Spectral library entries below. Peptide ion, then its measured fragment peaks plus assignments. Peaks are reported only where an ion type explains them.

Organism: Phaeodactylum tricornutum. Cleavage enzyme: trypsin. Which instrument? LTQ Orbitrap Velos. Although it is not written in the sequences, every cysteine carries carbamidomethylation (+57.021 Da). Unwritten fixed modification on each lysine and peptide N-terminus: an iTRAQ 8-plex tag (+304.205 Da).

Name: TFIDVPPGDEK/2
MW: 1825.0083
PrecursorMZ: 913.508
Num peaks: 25
270.109 5 int. PGD
305.210 14 cleaved tag
367.162 12 int. PPGD
376.184 4 int. FID
399.148 4 int. PGDE
406.258 32 b(1)
425.235 3 y(5)^2+
451.316 21 y(1)
496.201 9 int. PPGDE
525.331 14 a(2)
535.316 10 b(2)-H2O
553.326 28 b(2)
562.347 4 y(2)-H2O
580.357 18 y(2)
638.416 7 a(3)
666.410 15 b(3)
752.404 6 y(4)
763.426 8 b(4)-H2O
781.436 100 b(4)
849.457 19 y(5)
852.508 8 a(5)
880.505 16 b(5)
928.502 5 y(6)-H2O
946.512 58 y(6)
1045.581 4 y(7)
Probability correct: 99%